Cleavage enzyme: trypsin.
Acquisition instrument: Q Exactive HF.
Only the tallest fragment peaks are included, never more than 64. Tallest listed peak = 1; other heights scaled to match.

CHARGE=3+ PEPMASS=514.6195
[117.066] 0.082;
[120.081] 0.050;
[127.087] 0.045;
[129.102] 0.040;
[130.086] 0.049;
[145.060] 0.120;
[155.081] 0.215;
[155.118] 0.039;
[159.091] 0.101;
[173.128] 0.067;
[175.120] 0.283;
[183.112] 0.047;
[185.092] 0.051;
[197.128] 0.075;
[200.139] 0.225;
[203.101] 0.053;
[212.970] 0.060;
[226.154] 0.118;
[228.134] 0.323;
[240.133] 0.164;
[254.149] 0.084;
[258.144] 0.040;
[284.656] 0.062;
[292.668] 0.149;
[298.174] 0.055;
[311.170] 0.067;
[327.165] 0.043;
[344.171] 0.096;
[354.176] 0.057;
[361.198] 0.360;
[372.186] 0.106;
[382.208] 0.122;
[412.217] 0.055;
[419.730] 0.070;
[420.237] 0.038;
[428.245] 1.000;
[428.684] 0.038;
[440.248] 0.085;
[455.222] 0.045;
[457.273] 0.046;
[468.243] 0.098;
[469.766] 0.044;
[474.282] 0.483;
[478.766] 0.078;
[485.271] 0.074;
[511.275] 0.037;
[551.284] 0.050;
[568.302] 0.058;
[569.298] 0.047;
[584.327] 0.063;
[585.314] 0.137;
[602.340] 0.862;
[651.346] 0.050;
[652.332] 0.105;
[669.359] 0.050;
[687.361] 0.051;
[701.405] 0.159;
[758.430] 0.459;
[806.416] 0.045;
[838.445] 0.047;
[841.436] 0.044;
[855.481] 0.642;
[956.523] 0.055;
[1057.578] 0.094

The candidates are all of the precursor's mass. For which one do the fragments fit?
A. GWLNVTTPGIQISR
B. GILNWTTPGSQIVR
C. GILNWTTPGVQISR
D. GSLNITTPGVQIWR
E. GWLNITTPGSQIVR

Choose D, GSLNITTPGVQIWR.

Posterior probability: 99%
Ions assigned:
- 175.120: y(1)
- 361.198: y(2)
- 474.282: y(3)
- 602.340: y(4)
- 701.405: y(5)
- 758.430: y(6)
- 855.481: y(7)
- 428.245: y(7)^2
- 956.523: y(8)
- 478.766: y(8)^2
- 1057.578: y(9)
- 145.060: b(2)
- 258.144: b(3)
- 372.186: b(4)
- 485.271: b(5)
- 687.361: b(7)
- 841.436: b(9)
- 344.171: y(2)-NH3
- 584.327: y(4)-H2O
- 585.314: y(4)-NH3
- 419.730: y(7)-NH3^2
- 469.766: y(8)-H2O^2
- 240.133: b(3)-H2O
- 354.176: b(4)-H2O
- 468.243: b(5)-NH3
- 568.302: b(6)-H2O
- 669.359: b(7)-H2O
- 117.066: a(2)
- 457.273: a(5)
- 127.087: int(PG-CO)
- 155.081: int(PG)
- 185.092: int(TT-H2O)
- 200.139: int(LN-CO)
- 203.101: int(TT)
- 228.134: int(LN)
- 254.149: int(PGV)
- 382.208: int(PGVQ)
- 159.091: immonium W